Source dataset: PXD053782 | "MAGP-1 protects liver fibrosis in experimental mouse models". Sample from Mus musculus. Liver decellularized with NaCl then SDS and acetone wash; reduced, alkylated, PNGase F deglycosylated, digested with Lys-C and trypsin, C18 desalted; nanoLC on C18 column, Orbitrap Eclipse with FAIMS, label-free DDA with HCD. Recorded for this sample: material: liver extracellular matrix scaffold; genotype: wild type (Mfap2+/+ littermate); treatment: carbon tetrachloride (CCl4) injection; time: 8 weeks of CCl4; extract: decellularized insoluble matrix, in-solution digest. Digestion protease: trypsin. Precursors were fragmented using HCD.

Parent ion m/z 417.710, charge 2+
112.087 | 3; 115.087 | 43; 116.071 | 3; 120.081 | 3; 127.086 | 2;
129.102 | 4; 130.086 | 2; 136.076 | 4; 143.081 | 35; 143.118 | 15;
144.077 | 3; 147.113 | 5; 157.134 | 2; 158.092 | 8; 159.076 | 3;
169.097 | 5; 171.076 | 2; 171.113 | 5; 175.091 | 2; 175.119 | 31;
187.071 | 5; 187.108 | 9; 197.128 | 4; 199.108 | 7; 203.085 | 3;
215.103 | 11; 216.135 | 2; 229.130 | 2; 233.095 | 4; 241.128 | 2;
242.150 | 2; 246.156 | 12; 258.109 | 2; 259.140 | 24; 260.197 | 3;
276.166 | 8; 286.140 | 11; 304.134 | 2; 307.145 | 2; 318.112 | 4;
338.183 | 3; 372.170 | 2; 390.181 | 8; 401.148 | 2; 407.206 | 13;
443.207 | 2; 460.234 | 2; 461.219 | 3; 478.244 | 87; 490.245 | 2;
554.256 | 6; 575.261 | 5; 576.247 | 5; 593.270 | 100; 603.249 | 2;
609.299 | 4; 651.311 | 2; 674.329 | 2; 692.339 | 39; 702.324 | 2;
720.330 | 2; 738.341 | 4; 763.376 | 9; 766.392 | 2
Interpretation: AAVDAMTR
Confidence in the match: 0.99
Modifications: none
Monoisotopic mass: 833.4065 Da
Cleavages seen: 7 of 7
Protein: Peroxisomal 2,4-dienoyl-CoA reductase [(3E)-enoyl-CoA-producing] (Decr2, Q9WV68)
Location: 183-190
Species: Mus musculus
Order not fixed by the main ion series: none
Peak assignments: imm(R-NH3) at 112.09 | a2 at 115.09 | b2 at 143.08 | internal-AV-CO at 143.12 | y1-NH3 at 158.09 | internal-DA-CO at 159.08 | internal-AV at 171.11 | internal-AM-CO at 175.09 | y1 at 175.12 | internal-DA at 187.07 | internal-VD-CO at 187.11 | internal-AM at 203.09 | internal-VD at 215.10 | internal-MT at 233.10 | b3 at 242.15 | y2-NH3 at 259.14 | y2 at 276.17 | internal-AVD at 286.14 | internal-AMT at 304.13 | internal-DAM at 318.11 | y3-NH3 at 390.18 | y3 at 407.21 | y4-H2O at 460.23 | y4-NH3 at 461.22 | y4 at 478.24 | y5-H2O at 575.26 | y5-NH3 at 576.25 | y5 at 593.27 | y6-H2O at 674.33 | y6 at 692.34 | y7 at 763.38